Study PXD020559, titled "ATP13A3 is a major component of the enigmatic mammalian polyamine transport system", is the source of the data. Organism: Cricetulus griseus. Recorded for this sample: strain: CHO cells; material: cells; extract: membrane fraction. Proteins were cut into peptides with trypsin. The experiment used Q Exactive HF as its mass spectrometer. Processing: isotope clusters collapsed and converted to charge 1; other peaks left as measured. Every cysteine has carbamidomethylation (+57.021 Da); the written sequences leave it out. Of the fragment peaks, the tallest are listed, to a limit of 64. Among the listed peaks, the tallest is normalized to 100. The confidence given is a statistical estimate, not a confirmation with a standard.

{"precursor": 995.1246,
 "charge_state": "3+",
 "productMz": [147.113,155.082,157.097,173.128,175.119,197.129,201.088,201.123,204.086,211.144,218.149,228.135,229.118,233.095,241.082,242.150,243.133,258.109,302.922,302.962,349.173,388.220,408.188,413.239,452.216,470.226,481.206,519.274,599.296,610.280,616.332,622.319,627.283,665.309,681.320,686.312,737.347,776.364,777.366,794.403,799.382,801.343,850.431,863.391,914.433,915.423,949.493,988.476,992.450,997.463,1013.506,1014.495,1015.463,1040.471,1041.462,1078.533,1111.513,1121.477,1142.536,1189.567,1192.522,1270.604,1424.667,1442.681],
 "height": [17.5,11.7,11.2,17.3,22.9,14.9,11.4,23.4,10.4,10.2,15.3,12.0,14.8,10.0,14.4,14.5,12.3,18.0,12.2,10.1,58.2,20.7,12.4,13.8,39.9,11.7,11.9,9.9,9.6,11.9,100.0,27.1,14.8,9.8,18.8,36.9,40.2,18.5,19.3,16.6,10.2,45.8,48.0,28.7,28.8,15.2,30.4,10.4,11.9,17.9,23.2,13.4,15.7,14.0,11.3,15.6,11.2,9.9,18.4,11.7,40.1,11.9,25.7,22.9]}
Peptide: LDLNGNALGEEGCEQLQEVLDSFSM[Oxidation]AK (high, 90%)
Mods: oxidation on M25
Formula: C124H199N33O48S2
Calculated monoisotopic mass: 2982.3587 Da
Explained intensity: 42%
Bonds covered: 10 of 26
Observed mass: 2982.352 Da
Residues whose order the peaks leave open: L1-D2, L3-L16, S22-F23, S24-M25
Peak identities: 850.431: b9-H2O, 801.343: y7, 737.347: y7-CH4SO, 452.216: y4, 686.312: y6, 949.493: y9-CH4SO, 914.433: y8, 622.319: y6-CH4SO, 201.123: a2, 1013.506: y9, 388.220: y4-CH4SO, 681.320: b7-NH3, 1142.536: y10, 147.113: y1, 794.403: b8-NH3, 1078.533: y10-CH4SO, 218.149: y2, 627.283: y11-NH3 2+, 229.118: b2, 242.150: int. ALG, 1270.604: y11, 610.280: b6-NH3